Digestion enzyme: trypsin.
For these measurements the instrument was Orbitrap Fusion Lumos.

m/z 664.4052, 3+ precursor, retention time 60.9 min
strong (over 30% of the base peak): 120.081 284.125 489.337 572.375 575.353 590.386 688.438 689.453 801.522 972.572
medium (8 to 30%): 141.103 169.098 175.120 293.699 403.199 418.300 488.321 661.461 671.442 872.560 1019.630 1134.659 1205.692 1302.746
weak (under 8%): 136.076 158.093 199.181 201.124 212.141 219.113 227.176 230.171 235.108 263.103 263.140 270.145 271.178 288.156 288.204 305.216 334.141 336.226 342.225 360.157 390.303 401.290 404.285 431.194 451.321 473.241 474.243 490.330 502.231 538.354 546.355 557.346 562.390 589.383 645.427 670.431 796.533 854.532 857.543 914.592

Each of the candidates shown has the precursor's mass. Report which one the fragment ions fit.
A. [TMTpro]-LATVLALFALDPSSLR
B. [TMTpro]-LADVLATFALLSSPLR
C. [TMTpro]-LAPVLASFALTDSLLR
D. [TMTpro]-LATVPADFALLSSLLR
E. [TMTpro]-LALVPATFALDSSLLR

D fits best. For the b and y ions, the match counts are 7 for A, 4 for B, 6 for C, 18 for D and 7 for E.

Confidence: near certain
Peak assignments: 120.081 [immonium F] | 141.103 [internal-PA-CO] | 158.093 [y(1)-NH3] | 169.098 [internal-PA] | 175.120 [y(1)] | 199.181 [internal-LL-CO] | 201.124 [internal-TV] | 219.113 [internal-FA] | 227.176 [internal-LL] | 235.108 [internal-DF-CO] | 263.103 [internal-DF] | 270.145 [internal-LSS-H2O] | 271.178 [y(2)-NH3] | 284.125 [internal-PAD] | 288.156 [internal-LSS] | 288.204 [y(2)] | 305.216 [whole tag] | 334.141 [internal-ADF] | 390.303 [a(1)] | 401.290 [y(3)] | 418.300 [b(1)] | 431.194 [internal-PADF] | 488.321 [y(4)] | 489.337 [b(2)] | 502.231 [internal-PADFA] | 557.346 [y(5)-H2O] | 562.390 [a(3)] | 572.375 [b(3)-H2O] | 575.353 [y(5)] | 590.386 [b(3)] | 661.461 [a(4)] | 670.431 [y(6)-H2O] | 671.442 [b(4)-H2O] | 688.438 [y(6)] | 689.453 [b(4)] | 801.522 [y(7)] | 857.543 [b(6)] | 872.560 [y(8)] | 972.572 [b(7)] | 1019.630 [y(9)] | 1134.659 [y(10)] | 1205.692 [y(11)] | 1302.746 [y(12)]